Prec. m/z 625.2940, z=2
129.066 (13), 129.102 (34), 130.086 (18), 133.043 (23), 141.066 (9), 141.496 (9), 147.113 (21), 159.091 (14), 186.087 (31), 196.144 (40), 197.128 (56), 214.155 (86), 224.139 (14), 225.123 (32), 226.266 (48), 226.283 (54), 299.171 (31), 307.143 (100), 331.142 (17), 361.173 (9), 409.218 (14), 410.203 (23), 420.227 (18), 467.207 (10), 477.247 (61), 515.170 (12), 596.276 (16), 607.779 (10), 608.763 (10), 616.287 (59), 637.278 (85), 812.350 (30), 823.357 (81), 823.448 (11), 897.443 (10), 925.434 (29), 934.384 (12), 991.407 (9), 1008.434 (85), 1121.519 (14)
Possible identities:
- QLGQWC[+57.0215]GLC[+57.0215]K	firm, 99%
Monoisotopic mass: 1248.5743 Da
Error: -0.7 ppm
Explained intensity: 76%
Backbone bonds with an ion: 9 of 9
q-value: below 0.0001
Species: Chlamydomonas reinhardtii
Residues the ladder does not order: none
What each peak is: {"129.102": "y(1)-H2O", "130.086": "y(1)-NH3", "133.043": "imm. C(cam)", "147.113": "y(1)", "159.091": "imm. W", "186.087": "int. GQ", "214.155": "a(2)", "224.139": "b(2)-H2O", "225.123": "b(2)-NH3", "299.171": "b(3)", "307.143": "y(2)", "331.142": "int. C[+57.0215]GL", "409.218": "b(4)-H2O", "410.203": "b(4)-NH3", "420.227": "y(3)", "477.247": "y(4)", "596.276": "b(5)-NH3", "616.287": "precursor-H2O²⁺", "637.278": "y(5)", "812.350": "b(7)-H2O", "823.357": "y(6)", "925.434": "b(8)-H2O", "934.384": "y(7)-NH3", "991.407": "y(8)-NH3", "1008.434": "y(8)", "1121.519": "y(9)"}

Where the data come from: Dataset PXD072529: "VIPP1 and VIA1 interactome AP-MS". Species listed for the study: Synechocystis sp. PCC 6803 and Chlamydomonas reinhardtii. The study identifies interaction partners of the chloroplast protein VIA1 and the thylakoid remodelling factor VIPP1, using FLAG and anti-VIPP1 co-immunoprecipitation with mass spectrometry in Chlamydomonas reinhardtii under standard and high light, in wild type and via1 backgrounds, with bead-only or untagged controls. A FLAG IP of a tagged VIA1 ortholog in Synechocystis sp. PCC 6803 tests conservation. Sample details: extract: co-immunoprecipitation eluate, in-gel trypsin digest. Digest: trypsin. Method used for fragmentation: HCD.